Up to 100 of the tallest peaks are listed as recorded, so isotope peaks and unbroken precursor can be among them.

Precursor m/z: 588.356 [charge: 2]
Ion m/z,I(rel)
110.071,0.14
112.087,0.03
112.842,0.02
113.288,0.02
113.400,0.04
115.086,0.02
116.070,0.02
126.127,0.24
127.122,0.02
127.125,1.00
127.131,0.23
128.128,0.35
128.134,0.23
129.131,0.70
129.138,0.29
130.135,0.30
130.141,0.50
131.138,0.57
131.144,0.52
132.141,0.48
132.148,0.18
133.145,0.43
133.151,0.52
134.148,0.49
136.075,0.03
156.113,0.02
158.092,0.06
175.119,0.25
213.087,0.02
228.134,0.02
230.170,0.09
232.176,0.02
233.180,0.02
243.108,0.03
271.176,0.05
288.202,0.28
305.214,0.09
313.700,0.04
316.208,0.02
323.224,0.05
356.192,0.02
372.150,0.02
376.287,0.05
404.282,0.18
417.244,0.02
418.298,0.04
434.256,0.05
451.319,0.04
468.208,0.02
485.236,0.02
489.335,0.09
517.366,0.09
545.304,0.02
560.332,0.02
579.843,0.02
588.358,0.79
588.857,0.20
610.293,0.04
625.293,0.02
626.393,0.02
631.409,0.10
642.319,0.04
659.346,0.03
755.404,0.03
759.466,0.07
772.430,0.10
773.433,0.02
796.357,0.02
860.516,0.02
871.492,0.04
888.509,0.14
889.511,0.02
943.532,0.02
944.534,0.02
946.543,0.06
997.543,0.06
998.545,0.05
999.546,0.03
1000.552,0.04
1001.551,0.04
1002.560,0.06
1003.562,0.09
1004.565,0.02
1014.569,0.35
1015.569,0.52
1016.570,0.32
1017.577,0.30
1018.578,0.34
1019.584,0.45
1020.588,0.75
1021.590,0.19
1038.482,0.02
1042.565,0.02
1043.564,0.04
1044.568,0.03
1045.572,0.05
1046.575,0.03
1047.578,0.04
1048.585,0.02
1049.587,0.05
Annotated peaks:
112.09	imm R-NH3
126.13	reporter
127.12	reporter
127.13	reporter
127.13	reporter
128.13	reporter
128.13	reporter
129.13	reporter
129.14	reporter
130.14	reporter
130.14	reporter
131.14	reporter
131.14	reporter
132.14	reporter
132.15	reporter
133.15	reporter
133.15	reporter
134.15	reporter
158.09	y1-NH3
175.12	y1
271.18	y2-NH3
288.20	y2
305.21	cleaved tag
356.19	internal LNQ
372.15	internal NQE
376.29	a1
404.28	b1
417.24	y3
485.24	internal LNQE
517.37	b2
545.30	y4
579.84	precursor-NH3++
588.36	precursor++
588.86	precursor++ iso1
631.41	b3
642.32	y5-NH3
659.35	y5
755.40	y6-NH3
759.47	b4
772.43	y6
773.43	y6 iso1
860.52	a5
888.51	b5
889.51	b5 iso1
Candidates, best first:
- [TMTpro]-VLNQELR 0.99
Chemical formula: C45[13C]7H91N13[15N]2O15
Theoretical neutral mass: 1174.6995 Da
Share of listed intensity explained: 66%
Backbone bonds with an ion: 6 of 6
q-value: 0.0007
Protein: Apolipoprotein D (APOD, P05090)
Protein positions: 76-82
Precursor neutral mass: 1174.697 Da
Order not shown by the fragments: none

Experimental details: The sample analysed here came from Homo sapiens. The protease here was trypsin. Instrument: Orbitrap Exploris 480; fragmentation: HCD.